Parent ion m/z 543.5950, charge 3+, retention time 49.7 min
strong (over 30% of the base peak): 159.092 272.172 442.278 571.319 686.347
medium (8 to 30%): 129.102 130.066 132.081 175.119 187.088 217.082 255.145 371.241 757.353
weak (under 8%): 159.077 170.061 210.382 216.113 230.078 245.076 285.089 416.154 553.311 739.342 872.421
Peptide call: GEKDGGVGGWDEAVPR 0.90
Elemental formula: C69H105N21O25
Share of listed intensity explained: 81%
Bond coverage: 7 of 15
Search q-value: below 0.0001
Neutral mass: 1627.763 Da
Fragment assignments: 175.119 y1, 272.172 y2, 371.241 y3, 442.278 y4, 571.319 y5, 686.347 y6, 872.421 y7, 757.353 b9, 255.145 y2-NH3, 553.311 y5-H2O, 739.342 b9-H2O, 159.077 a2, 217.082 int(DE-CO), 230.078 int(DGG), 245.076 int(DE), 416.154 int(GGWD), 159.092 immonium W

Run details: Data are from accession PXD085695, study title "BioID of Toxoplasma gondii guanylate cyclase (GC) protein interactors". Sampled organism(s): Toxoplasma gondii RH. Experimental condition: strain: RH; material: tachyzoites (purified from human foreskin fibroblasts); treatment: biotin 160 µM; time: 18 h; medium: D10 medium on human foreskin fibroblasts; extract: streptavidin pull-down of biotinylated proteins, on-bead trypsin digest. Digestion enzyme: trypsin. Which instrument? Q Exactive.